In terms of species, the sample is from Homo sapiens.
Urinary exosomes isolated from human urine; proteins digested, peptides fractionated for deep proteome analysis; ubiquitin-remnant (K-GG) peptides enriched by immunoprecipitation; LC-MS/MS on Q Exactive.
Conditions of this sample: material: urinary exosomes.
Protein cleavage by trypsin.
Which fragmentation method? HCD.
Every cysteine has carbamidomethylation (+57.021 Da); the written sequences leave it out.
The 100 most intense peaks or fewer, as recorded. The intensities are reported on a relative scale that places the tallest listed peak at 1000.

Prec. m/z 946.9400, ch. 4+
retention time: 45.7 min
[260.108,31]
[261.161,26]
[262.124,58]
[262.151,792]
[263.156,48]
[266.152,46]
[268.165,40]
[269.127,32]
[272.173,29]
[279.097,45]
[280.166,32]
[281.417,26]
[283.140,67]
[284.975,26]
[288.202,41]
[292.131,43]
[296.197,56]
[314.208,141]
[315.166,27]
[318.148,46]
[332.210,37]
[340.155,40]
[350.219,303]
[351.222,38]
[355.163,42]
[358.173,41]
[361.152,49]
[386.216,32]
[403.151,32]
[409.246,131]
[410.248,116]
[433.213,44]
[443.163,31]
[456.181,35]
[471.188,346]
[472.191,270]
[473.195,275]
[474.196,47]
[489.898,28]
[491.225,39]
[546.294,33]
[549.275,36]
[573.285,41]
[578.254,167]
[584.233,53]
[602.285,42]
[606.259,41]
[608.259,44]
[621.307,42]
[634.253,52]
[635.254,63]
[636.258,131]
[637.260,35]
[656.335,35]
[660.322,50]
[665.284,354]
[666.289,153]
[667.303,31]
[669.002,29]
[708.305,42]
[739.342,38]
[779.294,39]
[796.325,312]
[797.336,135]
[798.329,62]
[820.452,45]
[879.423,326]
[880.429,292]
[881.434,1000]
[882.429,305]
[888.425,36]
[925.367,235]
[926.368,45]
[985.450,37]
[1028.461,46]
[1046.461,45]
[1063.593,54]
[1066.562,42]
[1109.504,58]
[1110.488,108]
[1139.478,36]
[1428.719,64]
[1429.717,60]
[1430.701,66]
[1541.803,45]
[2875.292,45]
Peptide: LVTMQTAGNEVELENAADESKSEIDALEMSSNDSR with an M+1 precursor [0.55]
Neutral mass: 3783.731 Da (M+1 peak)
Ions assigned:
262.151	y2
665.284	y6
796.325	y7
925.367	y8
578.254	y5
666.289	y6 iso1
314.208	b3
296.197	b3-H2O
361.152	int(TMQ)
263.156	y2 iso1
1028.461	b10-NH3
926.368	y8 iso1
358.173	int(QTAG)
491.225	y4
779.294	y7-NH3